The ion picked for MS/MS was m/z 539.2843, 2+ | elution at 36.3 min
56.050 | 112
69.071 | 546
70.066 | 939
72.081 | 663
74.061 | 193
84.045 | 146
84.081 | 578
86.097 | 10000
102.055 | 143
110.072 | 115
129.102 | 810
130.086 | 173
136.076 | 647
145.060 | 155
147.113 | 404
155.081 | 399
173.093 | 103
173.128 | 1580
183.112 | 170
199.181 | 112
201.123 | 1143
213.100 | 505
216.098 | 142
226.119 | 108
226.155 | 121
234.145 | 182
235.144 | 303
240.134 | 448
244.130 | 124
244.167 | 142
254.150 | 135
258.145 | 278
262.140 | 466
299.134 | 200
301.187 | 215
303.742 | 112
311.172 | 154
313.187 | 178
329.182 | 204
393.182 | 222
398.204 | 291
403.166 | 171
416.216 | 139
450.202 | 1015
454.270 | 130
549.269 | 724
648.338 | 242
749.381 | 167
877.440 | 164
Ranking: {"ISGATVVGMDK": "99%"}
PTMs: none; Molecular formula: C45H80N12O16S; Calculated mass: 1076.5536 Da; Precursor mass error: +0.4 ppm; Matched intensity: 80%; Bond coverage: 9 of 10; Protein: Periplasmic component/domain (HisJ) (FTRO_0080690, A0A3F3HB77); Location: 172-182; Taxon: Fructobacillus tropaeoli
Fragment assignments: y1 (147.113), y2 (262.140), y3 (393.182), y4 (450.202), y5 (549.269), y6 (648.338), y7 (749.381), y9 (877.440), b2 (201.123), b3 (258.145), b4 (329.182), y1-H2O (129.102), y1-NH3 (130.086), y2-H2O (244.130), b2-H2O (183.112), b3-H2O (240.134), b4-H2O (311.172), a2 (173.128), a4 (301.187), SG internal (145.060), AT-H2O internal (155.081), AT internal (173.093), SGA internal (216.098), VGMD internal (403.166), immonium V (72.081), immonium T (74.061), immonium K-NH3 (84.081), immonium L/I (86.097)

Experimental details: Sample origin: Fructobacillus tropaeoli. Sample conditions: strain: CRL 2034; material: cell-free extract; medium: MRSf; time: 24 h growth; extract: size-exclusion chromatography selenium peak fraction, trypsin digest. Digestion: trypsin. Instrument: Q Exactive HF (fragmentation by HCD).